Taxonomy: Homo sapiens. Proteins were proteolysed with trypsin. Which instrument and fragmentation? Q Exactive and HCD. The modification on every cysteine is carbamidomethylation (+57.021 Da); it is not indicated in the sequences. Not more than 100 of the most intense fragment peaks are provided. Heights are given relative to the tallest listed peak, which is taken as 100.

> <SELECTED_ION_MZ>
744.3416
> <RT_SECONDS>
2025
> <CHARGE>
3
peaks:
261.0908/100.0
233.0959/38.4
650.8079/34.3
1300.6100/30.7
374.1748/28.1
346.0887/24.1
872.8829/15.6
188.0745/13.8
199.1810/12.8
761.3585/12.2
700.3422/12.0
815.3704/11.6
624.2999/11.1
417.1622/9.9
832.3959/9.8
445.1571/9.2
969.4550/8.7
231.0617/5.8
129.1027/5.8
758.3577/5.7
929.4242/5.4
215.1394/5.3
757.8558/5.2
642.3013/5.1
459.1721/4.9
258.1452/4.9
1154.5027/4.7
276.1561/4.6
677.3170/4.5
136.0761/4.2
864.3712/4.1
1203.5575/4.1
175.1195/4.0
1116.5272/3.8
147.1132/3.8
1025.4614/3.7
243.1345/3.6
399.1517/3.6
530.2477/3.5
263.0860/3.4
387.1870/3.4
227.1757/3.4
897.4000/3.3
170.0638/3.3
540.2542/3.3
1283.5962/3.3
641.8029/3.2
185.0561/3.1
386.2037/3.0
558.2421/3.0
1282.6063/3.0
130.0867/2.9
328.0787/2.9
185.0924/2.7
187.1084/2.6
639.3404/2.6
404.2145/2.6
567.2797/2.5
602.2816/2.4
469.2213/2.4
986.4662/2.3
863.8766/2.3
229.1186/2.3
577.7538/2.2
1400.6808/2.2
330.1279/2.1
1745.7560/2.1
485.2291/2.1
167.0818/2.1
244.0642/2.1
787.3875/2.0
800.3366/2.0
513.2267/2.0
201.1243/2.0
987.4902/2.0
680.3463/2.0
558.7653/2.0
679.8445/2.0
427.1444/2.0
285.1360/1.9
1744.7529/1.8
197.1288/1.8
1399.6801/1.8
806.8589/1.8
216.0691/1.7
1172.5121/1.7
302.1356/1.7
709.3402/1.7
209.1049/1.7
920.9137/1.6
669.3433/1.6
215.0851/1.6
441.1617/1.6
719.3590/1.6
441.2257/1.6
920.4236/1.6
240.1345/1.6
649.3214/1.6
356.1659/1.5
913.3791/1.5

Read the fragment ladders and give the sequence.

The 3+ precursor at m/z 744.3416 corresponds to a neutral mass of 2230.003 Da.

The y-ion series, read from the C-terminus, with a start of 19.018 (water plus a proton):
y1 147.1132: +128.0954 = K
y2 276.1561: +129.0429 = E
y3 404.2145: +128.0584 = Q
y4 567.2797: +163.0652 = Y
y5 624.2999: +57.0202 = G
y6 761.3585: +137.0586 = H
y7 832.3959: +71.0374 = A
y8 969.4550: +137.0591 = H
y9 1116.5272: +147.0722 = F
y10 1203.5575: +87.0303 = S
y11 1300.6100: +97.0525 = P
y12 1399.6801: +99.0701 = V
y ion 1744.7529: +345.0728 = a stretch of undetermined residues
Taking the last y ion from MH+ leaves 486.26 = a stretch of undetermined residues

b ladder from the N-terminus, baseline proton = 1.007:
b2 261.0908: +260.0835 = possibly E + M (order not shown)
b3 374.1748: +113.0840 = L/I
b5 602.2816: +228.1068 = possibly D + L/I, or E + V, or M + P (order not shown)

Between the cleavages of b 374.1748 and y 1744.7529, by the precursor mass: 113.09 = L/I
Between the cleavages of b 602.2816 and y 1744.7529, by the precursor mass: 115.02 = D
Between the cleavages of b 602.2816 and y 1399.6801, by the precursor mass: 230.06 = maybe D + D

So far the sequence reads <gap 260.0835>LLD<gap 230.06>VPSFHAHGYQEK, with masses in place of the unread parts. Any L could be I.

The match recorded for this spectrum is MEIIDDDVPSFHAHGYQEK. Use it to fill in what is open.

ME accounts for the 260.0835 gap (calc. 260.083).
DD accounts for the 230.06 gap (calc. 230.054).
The peptide's calculated mass is 2230.000 Da.

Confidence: 0.99
Interpreted peaks: 129.1027 y1-H2O, 130.0867 y1-NH3, 136.0761 imm Y, 147.1132 y1, 167.0818 int PS-H2O, 185.0924 int PS, 197.1288 int VP, 199.1810 int II-CO, 201.1243 int ID-CO, 209.1049 int HA, 215.1394 int EI-CO, 227.1757 int II, 229.1186 int ID, 231.0617 int DD, 233.0959 a2, 243.1345 int EI, 258.1452 y2-H2O, 261.0908 b2, 276.1561 y2, 285.1360 int FH, 330.1279 int DDV, 346.0887 int DDD, 356.1659 b3-H2O, 374.1748 b3, 386.2037 y3-H2O, 387.1870 y3-NH3, 404.2145 y3, 445.1571 int DDDV, 459.1721 int IDDD, 469.2213 int PSFH, 485.2291 y8^2+, 540.2542 int PSFHA, 558.7653 y9^2+, 567.2797 y4, 602.2816 b5, 624.2999 y5, 641.8029 y11-H2O^2+, 642.3013 y11-NH3^2+, 650.8079 y11^2+, 677.3170 int PSFHAH, 700.3422 y12^2+, 757.8558 y13^2+, 758.3577 y13^2+ isotope, 761.3585 y6, 806.8589 y14-NH3^2+, 815.3704 y14^2+, 832.3959 y7, 863.8766 y15-H2O^2+, 864.3712 y15-NH3^2+, 872.8829 y15^2+, 920.4236 y16-H2O^2+, 920.9137 y16-NH3^2+, 929.4242 y16^2+, 969.4550 y8, 1116.5272 y9, 1203.5575 y10, 1282.6063 y11-H2O, 1300.6100 y11, 1399.6801 y12, 1400.6808 y12 isotope, 1744.7529 y15, 1745.7560 y15 isotope